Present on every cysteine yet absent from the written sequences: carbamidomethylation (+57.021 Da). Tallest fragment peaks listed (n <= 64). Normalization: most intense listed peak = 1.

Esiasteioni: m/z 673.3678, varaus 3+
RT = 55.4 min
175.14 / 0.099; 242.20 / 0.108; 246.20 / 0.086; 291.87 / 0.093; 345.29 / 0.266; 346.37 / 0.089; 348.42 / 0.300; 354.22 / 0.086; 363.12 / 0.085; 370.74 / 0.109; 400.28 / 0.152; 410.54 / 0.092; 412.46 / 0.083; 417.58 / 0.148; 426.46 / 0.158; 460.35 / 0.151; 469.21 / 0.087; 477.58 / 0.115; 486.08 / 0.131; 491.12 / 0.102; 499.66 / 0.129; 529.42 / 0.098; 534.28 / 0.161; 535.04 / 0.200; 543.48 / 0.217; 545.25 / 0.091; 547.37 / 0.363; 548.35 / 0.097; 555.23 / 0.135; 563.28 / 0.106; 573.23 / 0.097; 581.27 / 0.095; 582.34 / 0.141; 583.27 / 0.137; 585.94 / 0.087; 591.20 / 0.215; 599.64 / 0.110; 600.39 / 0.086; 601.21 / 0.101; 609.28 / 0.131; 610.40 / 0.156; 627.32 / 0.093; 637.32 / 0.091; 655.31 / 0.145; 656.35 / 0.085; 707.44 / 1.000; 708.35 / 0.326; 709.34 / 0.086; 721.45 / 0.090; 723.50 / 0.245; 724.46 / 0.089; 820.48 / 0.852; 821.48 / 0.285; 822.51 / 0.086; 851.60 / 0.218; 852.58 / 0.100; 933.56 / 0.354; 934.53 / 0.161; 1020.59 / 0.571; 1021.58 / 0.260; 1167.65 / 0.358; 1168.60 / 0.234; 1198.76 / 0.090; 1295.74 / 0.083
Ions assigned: [(175.14, "y_1"), (246.20, "y_2"), (345.29, "y_3"), (460.35, "y_4"), (547.37, "y_5"), (707.44, "y_6"), (354.22, "y_6^2+"), (820.48, "y_7"), (933.56, "y_8"), (1020.59, "y_9"), (1167.65, "y_10"), (1295.74, "y_11"), (400.28, "b_3"), (610.40, "b_5"), (723.50, "b_6"), (851.60, "b_7"), (426.46, "b_7^2+"), (543.48, "b_9^2+"), (1198.76, "b_10"), (548.35, "y_5 iso1"), (708.35, "y_6 iso1"), (724.46, "b_6 iso1"), (821.48, "y_7 iso1"), (852.58, "b_7 iso1"), (934.53, "y_8 iso1"), (1021.58, "y_9 iso1"), (1168.60, "y_10 iso1")]
Sequences that fit:
1. KRDPLLQFSLLCSDVAR (secure, 99%)
Chemical formula: C88H148N26O26S
Calculated monoisotopic mass: 2017.0779 Da
Intensity explained: 62%
Cleavages seen: 13 of 16
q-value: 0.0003
Species: Trypanosoma brucei
Measured neutral mass: 2017.082 Da
Order not fixed by the main ion series: K1-D3, P4-L5

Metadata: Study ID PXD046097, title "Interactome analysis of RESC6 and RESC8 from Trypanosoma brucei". The biological source of the sample is Trypanosoma brucei. Sample conditions: strain: procyclic form 29-13; material: mitochondrial extract; extract: streptavidin pulldown of biotinylated proteins; genotype: RESC6-TurboID, RESC14 RNAi. Peptides were generated by digestion with trypsin. Setup: Orbitrap Fusion Lumos, HCD. Fragment m/z values are accurate only to about 0.5.